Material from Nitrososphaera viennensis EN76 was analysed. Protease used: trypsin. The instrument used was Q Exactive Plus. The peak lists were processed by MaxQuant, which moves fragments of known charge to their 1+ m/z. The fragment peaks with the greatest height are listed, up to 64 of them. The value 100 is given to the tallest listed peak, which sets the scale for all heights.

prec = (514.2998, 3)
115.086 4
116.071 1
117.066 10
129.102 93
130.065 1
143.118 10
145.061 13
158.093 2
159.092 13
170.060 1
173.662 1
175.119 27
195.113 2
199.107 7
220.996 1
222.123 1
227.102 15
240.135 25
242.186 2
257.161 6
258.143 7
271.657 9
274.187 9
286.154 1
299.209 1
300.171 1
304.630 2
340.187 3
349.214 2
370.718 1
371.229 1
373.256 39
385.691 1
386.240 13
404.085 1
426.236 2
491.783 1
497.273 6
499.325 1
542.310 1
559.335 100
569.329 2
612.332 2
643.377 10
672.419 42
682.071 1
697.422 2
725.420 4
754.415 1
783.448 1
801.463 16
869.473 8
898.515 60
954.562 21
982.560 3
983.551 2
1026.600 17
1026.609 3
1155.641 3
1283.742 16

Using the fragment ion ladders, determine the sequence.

With a charge of 3+, the precursor at m/z 514.2998 amounts to 1539.878 Da as a neutral molecule.

We read the y series from the C-terminus, starting from water plus a proton (19.018):
y1 175.119: +156.101 = R
y2 274.187: +99.068 = V
y3 373.256: +99.069 = V
y4 559.335: +186.079 = W
y5 672.419: +113.084 = L/I
y6 801.463: +129.044 = E
y7 898.515: +97.052 = P
y8 1026.609: +128.094 = K
y10 1283.742: +257.133 = a gap (could be A + W, or E + K, or R + T, in either order)
Interval from the last y ion to the full peptide (MH+): 257.14 = a gap (could be E + K, or R + T, in either order)

b fragments, read from the N-terminus, starting with one proton (1.007):
b2 145.061: +144.054 = a gap (could be G + S, in either order)
b3 258.143: +113.082 = L/I
b4 386.240: +128.097 = K
b6 643.377: +257.137 = a gap (could be E + K, or R + T, in either order)
b8 869.473: +226.096 = a gap (could be E + P, in either order)
b9 982.560: +113.087 = L/I

Given the precursor mass, the b ion at 386.240 and the y ion at 1026.609 break bonds that are 129.04 apart: E

Reading, N- to C-terminus: {144.054}LKEKPELWVVR (unresolved stretches are given as masses). Each L may be isoleucine.

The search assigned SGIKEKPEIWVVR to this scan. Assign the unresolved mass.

SG weighs 144.053, for the gap of 144.054.
The whole peptide comes to 1539.877 Da, against 1539.878 measured.

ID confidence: confident
Assignments: y1 175.119, y2 274.187, y3 373.256, y4 559.335, y5 672.419, y6 801.463, y7 898.515, y8 1026.609, y10 1283.742, b2 145.061, b3 258.143, b4 386.240, b6 643.377, b7++ 370.718, b8 869.473, b9 982.560, b9++ 491.783, y1-NH3 158.093, y2-NH3 257.161, y4-NH3 542.310, y4-NH3++ 271.657, y6-H2O 783.448, y9-H2O++ 569.329, b3-H2O 240.135, b5-H2O 497.273, b8-H2O++ 426.236, a2 117.066, a9 954.562, internal PE-CO 199.107, internal PE 227.102, internal IK 242.186, internal WV 286.154, internal GIK 299.209, internal IW 300.171, internal PEI 340.187, internal IKE 371.229, internal IKEK 499.325, imm(W) 159.092